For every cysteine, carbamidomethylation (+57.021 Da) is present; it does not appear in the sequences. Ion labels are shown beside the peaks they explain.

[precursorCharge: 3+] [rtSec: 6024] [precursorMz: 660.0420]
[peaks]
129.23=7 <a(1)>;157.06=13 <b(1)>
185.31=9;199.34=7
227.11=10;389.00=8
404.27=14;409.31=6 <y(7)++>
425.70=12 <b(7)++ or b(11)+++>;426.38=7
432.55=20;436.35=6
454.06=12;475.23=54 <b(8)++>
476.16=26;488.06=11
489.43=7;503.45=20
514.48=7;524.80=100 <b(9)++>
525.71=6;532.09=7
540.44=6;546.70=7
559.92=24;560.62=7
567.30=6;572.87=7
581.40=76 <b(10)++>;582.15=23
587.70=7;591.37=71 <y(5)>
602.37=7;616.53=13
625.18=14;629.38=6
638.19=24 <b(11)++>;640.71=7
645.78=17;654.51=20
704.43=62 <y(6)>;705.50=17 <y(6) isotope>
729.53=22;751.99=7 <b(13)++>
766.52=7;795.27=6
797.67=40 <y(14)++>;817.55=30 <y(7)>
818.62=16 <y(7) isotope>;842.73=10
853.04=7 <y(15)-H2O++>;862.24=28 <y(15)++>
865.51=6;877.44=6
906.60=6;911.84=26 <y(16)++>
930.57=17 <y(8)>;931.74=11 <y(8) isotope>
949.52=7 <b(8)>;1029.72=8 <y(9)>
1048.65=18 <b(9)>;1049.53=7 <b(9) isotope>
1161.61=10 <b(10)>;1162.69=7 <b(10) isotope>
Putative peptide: [+43.0058]-LVEHGRDVVILLDSITR - 85%
PTMs: carbamylation on the N-terminus
Elemental formula: C86H148N26O27
Protein: Transcription termination factor Rho (rho, A0A2N9AUW6)
Species: Methylorubrum extorquens
Order not shown by the fragments: H4-V8, S14-R17

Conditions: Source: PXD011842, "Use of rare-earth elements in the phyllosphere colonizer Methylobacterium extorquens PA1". This one is from Methylorubrum extorquens PA1. Conditions of this sample: strain: PA1; material: bacterial cells. Cleaved with trypsin. Setup: Orbitrap Fusion, HCD. Expect fragment mass errors of up to 0.5 m/z.